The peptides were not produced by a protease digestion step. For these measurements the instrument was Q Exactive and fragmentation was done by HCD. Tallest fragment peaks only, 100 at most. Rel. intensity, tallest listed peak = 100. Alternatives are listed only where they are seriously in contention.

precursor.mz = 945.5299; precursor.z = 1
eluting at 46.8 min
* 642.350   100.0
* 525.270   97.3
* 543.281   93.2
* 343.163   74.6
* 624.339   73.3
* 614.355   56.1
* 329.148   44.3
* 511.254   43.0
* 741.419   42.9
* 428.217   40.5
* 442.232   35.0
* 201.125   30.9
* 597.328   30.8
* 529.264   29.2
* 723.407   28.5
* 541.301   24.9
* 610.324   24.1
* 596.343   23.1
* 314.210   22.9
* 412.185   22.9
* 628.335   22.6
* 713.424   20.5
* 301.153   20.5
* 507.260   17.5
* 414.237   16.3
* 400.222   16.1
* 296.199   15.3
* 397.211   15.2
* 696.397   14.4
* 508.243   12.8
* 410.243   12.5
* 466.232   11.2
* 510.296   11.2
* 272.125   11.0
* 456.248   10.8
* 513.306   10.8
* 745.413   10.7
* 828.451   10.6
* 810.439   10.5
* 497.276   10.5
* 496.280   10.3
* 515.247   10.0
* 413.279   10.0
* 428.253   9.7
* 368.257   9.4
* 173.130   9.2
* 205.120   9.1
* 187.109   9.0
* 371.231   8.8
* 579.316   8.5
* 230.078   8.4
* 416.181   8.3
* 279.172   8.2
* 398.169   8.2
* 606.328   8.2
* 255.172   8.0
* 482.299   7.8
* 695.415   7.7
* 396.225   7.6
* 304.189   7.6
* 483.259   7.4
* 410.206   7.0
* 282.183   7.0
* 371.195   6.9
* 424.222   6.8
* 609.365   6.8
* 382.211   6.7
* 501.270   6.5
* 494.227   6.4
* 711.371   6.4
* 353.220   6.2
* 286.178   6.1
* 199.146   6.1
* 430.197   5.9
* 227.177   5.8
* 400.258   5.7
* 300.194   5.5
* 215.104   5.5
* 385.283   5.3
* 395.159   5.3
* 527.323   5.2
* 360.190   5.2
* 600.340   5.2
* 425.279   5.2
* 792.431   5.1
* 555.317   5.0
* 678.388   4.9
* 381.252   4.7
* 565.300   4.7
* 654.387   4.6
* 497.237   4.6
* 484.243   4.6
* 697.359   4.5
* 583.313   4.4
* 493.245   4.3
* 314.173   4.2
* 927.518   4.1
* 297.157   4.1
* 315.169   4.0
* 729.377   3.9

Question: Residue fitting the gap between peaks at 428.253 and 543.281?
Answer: The spacing comes out at 115.028. That corresponds to aspartate (D), residue mass 115.027.

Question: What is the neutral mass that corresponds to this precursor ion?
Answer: Applying (m/z − 1.00728) × 1 yields 944.523 Da.

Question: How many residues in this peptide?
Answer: The peptide is 10 residues long.

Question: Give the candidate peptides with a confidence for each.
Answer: SLLGGDVVSV (0.99)

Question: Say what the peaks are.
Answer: b_7 = 642.350; b_6-H2O = 525.270; b_6 = 543.281; internal LGGD = 343.163; b_7-H2O = 624.339; a_7 = 614.355; internal GGDV = 329.148; b_8 = 741.419; b_2 = 201.125; b_8-H2O = 723.407; b_3 = 314.210; a_8 = 713.424; b_5-H2O = 410.243; internal GDV = 272.125; y_8 = 745.413; b_9 = 828.451; b_9-H2O = 810.439; b_5 = 428.253; a_2 = 173.130; y_2 = 205.120; y_2-H2O = 187.109; b_4 = 371.231; internal GGD = 230.078; y_3 = 304.189; internal GDVV = 371.195; y_3-H2O = 286.178; a_5 = 400.258; internal DVV = 314.173; prec-H2O = 927.518

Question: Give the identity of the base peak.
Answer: m/z 642.350 corresponds to b_7, i.e. the first 7 residues (SLLGGDV), charge 1+.

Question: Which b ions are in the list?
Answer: b2, b3, b4, b5, b6, b7, b8 and b9.

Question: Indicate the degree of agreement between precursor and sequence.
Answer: m/z calculated: 945.5251. Resulting error: +5.0 ppm.

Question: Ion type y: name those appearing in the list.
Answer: y2, y3 and y8.